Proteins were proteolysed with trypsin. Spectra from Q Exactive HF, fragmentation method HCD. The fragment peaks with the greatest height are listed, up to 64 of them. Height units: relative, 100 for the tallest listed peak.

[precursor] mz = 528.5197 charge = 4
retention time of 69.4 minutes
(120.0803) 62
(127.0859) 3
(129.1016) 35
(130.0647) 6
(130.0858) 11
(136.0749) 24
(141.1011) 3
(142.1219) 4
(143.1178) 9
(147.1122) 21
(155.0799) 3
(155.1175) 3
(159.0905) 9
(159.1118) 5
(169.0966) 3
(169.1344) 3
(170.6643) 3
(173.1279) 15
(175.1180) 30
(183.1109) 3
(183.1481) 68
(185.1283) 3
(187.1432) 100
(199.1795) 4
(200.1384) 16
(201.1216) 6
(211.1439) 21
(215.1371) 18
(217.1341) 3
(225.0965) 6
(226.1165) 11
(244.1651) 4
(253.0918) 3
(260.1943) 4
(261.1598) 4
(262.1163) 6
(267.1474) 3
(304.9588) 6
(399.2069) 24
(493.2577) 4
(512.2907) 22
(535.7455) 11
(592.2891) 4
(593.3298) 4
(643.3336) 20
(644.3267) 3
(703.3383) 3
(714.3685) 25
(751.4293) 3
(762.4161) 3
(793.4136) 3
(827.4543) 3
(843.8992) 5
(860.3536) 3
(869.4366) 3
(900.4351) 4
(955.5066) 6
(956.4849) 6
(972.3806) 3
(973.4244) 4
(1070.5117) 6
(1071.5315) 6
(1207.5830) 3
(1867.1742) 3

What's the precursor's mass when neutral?
2110.050 Da, from (m/z − 1.00728) × 4.

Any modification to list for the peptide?
No, none.

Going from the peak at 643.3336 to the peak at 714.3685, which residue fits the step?
Observed 71.0349, residue mass 71.0371, matched to alanine (A).

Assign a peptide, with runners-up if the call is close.
TLPLSGSTFHDQIAMLSHR (confidence 0.99)

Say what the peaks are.
175.1180 (y1 +R); 399.2069 (y3 +SH); 512.2907 (y4 +L); 643.3336 (y5 +M); 714.3685 (y6 +A); 827.4543 (y7 +I); 955.5066 (y8 +Q); 1207.5830 (y10 +HD); 843.8992 (y15^2); 900.4351 (y16^2 +L); 215.1371 (b2 +TL); 187.1432 (a2); 173.1279 (int. LS-CO); 183.1109 (int. LS-H2O); 183.1481 (int. LP-CO); 185.1283 (int. IA); 201.1216 (int. LS); 211.1439 (int. LP); 225.0965 (int. SH); 253.0918 (int. HD); 120.0803 (immonium F)